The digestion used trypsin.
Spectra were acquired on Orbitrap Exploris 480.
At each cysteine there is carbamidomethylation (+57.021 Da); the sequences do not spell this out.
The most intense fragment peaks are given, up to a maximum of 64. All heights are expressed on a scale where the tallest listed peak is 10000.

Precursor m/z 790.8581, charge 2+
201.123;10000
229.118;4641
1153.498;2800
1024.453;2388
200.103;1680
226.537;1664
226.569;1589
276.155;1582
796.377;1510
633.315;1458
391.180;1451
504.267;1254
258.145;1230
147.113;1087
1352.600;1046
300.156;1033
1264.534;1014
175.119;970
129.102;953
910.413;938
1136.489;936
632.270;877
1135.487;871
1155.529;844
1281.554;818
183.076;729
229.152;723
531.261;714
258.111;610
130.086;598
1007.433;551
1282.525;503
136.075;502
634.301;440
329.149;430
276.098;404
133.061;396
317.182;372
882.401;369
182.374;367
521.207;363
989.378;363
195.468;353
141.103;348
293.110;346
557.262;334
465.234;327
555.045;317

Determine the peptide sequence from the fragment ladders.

The precursor ion (m/z 790.8581, charge 2+) has a neutral mass of 1579.702 Da.

y series, C-terminal end first, starting from the mass of water plus a proton (19.018):
y1 147.113: +128.095 = K
y2 276.155: +129.042 = E
y3 391.180: +115.025 = D
y4 504.267: +113.087 = L/I
y5 633.315: +129.048 = E
y6 796.377: +163.062 = Y
y7 910.413: +114.036 = N
y8 1024.453: +114.040 = N
y9 1153.498: +129.045 = E
y10 1281.554: +128.056 = Q
y11 1352.600: +71.046 = A
Gap between the last y ion and the whole peptide (MH+): 228.11 = possibly D + L/I, or E + V, or M + P (order not shown)

b ladder, starting at 1.007 for a proton, read from the N-terminus:
b2 229.118: +228.111 = possibly D + L/I, or E + V, or M + P (order not shown)
b3 300.156: +71.038 = A
b5 557.262: +257.106 = possibly A + W, or E + Q (order not shown)

What the steps support is [228.111]AQENNYELDEK; they leave the rest open. Each L may be isoleucine.

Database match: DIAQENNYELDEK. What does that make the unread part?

228.111 Da is DI, whose residues add up to 228.111.
Whole peptide: calculated 1579.700 Da, measured 1579.702.

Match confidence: very high
Fragment annotation: 147.113 y1, 276.155 y2, 391.180 y3, 504.267 y4, 633.315 y5, 796.377 y6, 910.413 y7, 1024.453 y8, 1153.498 y9, 1281.554 y10, 1352.600 y11, 229.118 b2, 300.156 b3, 557.262 b5, 129.102 y1-H2O, 130.086 y1-NH3, 258.145 y2-H2O, 1007.433 y8-NH3, 1135.487 y9-H2O, 1136.489 y9-NH3, 1264.534 y10-NH3, 632.270 y10-H2O++, 201.123 a2, 200.103 internal AQ, 136.075 immonium Y